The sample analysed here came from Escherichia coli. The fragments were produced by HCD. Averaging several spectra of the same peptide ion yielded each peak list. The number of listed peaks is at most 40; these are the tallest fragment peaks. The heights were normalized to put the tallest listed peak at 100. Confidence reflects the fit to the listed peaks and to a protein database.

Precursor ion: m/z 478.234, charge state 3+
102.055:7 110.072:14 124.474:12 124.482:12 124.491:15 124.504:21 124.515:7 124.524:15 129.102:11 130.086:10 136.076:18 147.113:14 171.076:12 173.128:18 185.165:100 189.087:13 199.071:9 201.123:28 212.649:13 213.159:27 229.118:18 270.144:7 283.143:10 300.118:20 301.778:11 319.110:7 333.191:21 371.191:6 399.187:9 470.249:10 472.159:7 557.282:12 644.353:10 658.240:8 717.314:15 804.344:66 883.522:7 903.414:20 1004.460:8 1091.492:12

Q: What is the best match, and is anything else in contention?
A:
- IVESTVSC(+57.02)SHWK (0.99)

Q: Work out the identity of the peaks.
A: imm(E) (102.055) | imm(H) (110.072) | y1-H2O (129.102) | y1-NH3 (130.086) | y1 (147.113) | int ST-H2O (171.076) | int TV-CO (173.128) | a2 (185.165) | int ST (189.087) | int TV (201.123) | b2 (213.159) | int VE (229.118) | y2 (333.191) | y3 (470.249) | int SC(+57.02)SH (472.159) | y4 (557.282) | y5 (717.314) | y6 (804.344) | y7 (903.414) | y8 (1004.460) | y9 (1091.492)